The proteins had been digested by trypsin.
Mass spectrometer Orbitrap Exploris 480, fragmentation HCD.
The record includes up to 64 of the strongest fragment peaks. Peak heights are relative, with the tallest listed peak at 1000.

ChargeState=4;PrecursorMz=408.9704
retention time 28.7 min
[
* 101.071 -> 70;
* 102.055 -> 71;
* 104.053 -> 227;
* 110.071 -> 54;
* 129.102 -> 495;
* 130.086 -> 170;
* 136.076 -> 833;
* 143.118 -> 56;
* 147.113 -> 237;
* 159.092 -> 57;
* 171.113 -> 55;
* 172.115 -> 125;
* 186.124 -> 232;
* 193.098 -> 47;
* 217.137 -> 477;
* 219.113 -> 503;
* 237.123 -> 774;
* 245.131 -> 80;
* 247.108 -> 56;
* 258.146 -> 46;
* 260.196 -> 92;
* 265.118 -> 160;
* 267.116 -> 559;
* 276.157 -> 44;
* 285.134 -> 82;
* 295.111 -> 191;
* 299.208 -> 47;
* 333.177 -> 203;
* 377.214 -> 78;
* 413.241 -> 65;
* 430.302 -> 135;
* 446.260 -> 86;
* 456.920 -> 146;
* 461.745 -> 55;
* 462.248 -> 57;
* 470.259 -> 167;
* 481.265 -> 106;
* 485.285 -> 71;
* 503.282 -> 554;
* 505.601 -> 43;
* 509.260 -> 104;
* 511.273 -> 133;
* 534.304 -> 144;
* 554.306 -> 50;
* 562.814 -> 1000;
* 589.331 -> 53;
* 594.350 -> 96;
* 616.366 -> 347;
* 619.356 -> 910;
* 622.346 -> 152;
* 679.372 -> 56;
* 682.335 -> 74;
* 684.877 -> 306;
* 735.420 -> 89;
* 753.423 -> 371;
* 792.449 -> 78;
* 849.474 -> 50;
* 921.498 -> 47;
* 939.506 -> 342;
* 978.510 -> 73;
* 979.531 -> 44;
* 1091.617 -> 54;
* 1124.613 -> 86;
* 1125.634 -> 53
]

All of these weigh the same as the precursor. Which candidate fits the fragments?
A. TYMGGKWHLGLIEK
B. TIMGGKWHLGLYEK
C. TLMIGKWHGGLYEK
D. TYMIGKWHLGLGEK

Answer: D

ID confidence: firm
Assigned peaks: 562.814 y10++, 619.356 y11++, 136.076 immonium Y, 237.123 a2, 267.116 int(YM-CO), 503.282 y5, 129.102 y1-H2O, 217.137 int(MI-CO), 753.423 y7, 616.366 y6, 939.506 y8, 684.877 y12++, 147.113 y1, 186.124 int(GK), 104.053 immonium M, 333.177 y3, 295.111 int(YM), 130.086 y1-NH3, 470.259 y8++, 265.118 b2, 456.920 y12+++, 534.304 y9++, 511.273 y13+++, 509.260 int(GKWH), 735.420 y7-H2O, 1124.613 y10, 446.260 y4, 245.131 int(MI), 377.214 y7++, 485.285 int(IGKW), 102.055 immonium E, 413.241 y11+++, 159.092 immonium W, 462.248 y8-NH3++ M+1, 143.118 int(IG-CO), 247.108 b2-H2O, 171.113 int(IG), 461.745 y8-NH3++, 110.071 immonium H, 554.306 y10-NH3++, 299.208 int(IGK), 921.498 y8-H2O, 258.146 y2-H2O, 276.157 y2